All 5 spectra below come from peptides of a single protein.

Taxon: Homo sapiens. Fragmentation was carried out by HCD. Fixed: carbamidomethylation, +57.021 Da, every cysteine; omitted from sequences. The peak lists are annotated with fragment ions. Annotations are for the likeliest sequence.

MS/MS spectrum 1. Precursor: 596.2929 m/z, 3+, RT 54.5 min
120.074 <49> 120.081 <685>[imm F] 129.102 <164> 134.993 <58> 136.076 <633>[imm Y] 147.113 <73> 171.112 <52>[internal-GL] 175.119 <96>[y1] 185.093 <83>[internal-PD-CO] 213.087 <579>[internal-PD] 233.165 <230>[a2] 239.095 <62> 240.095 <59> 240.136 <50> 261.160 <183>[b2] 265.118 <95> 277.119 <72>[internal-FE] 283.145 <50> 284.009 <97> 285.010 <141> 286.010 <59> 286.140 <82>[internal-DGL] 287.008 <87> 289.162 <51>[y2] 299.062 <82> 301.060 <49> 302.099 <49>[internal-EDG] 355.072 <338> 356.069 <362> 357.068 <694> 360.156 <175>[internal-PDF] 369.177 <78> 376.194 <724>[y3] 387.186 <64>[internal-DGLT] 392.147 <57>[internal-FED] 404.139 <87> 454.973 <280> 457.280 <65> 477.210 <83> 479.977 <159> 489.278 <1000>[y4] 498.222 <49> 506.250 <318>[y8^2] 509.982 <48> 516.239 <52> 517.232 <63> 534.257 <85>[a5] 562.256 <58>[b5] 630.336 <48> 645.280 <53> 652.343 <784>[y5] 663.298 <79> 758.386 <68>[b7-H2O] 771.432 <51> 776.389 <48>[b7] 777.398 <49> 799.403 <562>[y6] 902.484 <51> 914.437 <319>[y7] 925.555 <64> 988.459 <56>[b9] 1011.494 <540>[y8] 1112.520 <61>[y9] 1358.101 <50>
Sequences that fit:
1. IFEDGLTPDFYLSNR [99%]

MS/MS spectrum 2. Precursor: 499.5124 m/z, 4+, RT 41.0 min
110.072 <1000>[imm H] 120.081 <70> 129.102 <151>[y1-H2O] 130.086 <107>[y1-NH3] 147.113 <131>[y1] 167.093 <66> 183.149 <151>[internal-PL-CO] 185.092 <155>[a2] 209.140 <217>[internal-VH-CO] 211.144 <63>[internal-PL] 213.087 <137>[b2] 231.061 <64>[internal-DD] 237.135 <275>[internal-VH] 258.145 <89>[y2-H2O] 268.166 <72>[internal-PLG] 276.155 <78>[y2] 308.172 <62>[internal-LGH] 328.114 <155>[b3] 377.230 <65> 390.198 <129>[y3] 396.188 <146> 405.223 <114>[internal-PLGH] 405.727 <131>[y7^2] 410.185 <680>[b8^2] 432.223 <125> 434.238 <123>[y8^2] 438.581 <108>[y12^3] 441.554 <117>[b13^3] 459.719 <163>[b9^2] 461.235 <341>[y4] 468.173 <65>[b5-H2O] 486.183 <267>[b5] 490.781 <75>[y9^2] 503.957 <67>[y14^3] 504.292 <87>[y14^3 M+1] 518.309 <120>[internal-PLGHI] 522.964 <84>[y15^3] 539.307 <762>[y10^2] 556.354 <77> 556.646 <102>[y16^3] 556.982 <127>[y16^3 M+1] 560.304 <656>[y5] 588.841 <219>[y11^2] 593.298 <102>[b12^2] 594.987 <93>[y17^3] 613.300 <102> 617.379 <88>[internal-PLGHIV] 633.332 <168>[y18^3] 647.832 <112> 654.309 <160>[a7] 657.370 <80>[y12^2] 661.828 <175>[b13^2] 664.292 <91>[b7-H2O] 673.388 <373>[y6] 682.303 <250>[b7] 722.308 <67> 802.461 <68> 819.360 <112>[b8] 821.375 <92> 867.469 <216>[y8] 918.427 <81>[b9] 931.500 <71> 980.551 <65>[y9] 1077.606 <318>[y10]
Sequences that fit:
1. PDDTGPVHVPLGHIVANEK [99%]

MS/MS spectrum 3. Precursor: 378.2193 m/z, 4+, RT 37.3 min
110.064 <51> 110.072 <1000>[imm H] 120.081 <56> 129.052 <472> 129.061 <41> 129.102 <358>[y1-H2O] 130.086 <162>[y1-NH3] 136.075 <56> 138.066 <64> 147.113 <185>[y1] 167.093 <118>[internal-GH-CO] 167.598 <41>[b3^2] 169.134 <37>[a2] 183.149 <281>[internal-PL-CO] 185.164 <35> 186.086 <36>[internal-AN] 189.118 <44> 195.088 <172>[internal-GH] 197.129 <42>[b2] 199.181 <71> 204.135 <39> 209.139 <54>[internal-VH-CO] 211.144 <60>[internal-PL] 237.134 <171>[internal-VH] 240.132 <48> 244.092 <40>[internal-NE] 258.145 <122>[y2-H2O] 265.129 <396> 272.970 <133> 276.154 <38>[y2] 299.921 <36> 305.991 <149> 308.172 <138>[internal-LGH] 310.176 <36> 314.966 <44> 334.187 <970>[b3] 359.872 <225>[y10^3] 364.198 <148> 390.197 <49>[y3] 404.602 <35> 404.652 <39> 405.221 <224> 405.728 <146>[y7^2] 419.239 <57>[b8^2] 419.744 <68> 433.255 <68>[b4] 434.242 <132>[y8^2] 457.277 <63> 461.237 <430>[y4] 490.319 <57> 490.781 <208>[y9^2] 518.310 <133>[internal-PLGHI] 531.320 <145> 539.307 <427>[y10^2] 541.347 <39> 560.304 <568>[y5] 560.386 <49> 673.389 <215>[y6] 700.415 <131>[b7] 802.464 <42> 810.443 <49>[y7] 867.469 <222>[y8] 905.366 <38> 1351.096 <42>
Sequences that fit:
1. PVHVPLGHIVANEK [99%]

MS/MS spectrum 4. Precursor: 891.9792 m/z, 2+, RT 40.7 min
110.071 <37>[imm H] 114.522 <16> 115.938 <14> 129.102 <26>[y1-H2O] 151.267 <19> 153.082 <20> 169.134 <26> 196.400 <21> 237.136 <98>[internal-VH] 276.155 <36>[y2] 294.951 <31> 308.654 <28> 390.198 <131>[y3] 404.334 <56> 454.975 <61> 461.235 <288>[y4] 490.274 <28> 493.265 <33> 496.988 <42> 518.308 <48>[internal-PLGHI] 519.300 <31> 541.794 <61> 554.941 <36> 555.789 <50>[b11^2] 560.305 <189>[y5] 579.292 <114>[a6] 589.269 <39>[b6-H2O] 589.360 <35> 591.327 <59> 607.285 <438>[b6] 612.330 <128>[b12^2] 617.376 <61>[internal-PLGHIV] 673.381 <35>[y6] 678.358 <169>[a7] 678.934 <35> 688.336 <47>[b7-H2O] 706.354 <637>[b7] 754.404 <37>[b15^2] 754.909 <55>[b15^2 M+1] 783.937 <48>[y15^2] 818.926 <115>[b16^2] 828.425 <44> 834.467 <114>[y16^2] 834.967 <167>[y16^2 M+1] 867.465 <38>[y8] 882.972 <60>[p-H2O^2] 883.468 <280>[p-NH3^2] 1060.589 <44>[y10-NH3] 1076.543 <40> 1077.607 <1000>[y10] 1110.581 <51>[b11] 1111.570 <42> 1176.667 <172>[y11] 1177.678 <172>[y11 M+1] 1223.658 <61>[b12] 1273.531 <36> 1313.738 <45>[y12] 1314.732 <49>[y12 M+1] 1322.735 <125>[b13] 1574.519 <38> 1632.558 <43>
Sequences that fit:
1. DTGPVHVPLGHIVANEK [99%]

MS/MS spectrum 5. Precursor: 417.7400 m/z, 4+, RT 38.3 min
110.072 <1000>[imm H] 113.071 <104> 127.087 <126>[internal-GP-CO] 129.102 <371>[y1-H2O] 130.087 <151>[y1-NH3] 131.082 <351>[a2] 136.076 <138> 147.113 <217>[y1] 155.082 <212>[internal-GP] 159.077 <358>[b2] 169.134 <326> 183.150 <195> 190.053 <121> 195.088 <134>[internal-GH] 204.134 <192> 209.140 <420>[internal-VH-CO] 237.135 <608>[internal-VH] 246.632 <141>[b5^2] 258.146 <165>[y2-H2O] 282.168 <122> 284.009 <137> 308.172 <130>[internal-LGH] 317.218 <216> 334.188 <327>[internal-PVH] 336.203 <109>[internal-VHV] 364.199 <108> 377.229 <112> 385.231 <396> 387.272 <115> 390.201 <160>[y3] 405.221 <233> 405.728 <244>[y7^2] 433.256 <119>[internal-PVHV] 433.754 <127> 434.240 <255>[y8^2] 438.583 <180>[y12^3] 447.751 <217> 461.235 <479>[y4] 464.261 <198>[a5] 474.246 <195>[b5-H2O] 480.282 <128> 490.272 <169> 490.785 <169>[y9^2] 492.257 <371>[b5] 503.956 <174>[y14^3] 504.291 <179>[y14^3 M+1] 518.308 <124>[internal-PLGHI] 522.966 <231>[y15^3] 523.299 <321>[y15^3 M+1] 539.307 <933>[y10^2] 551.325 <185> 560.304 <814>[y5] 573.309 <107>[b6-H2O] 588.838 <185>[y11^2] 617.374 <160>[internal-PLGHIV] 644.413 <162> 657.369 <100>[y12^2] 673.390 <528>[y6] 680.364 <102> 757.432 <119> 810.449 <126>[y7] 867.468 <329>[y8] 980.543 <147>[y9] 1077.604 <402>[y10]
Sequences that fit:
1. TGPVHVPLGHIVANEK [90%]

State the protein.
Fanconi anemia core complex-associated protein 24 (FAAP24, Q9BTP7).

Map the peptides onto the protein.
PDDTGPVHVPLGHIVANEK (6-24), DTGPVHVPLGHIVANEK (8-24), TGPVHVPLGHIVANEK (9-24), PVHVPLGHIVANEK (11-24), IFEDGLTPDFYLSNR (41-55).

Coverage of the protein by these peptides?
34 of 215 residues, which is 16%.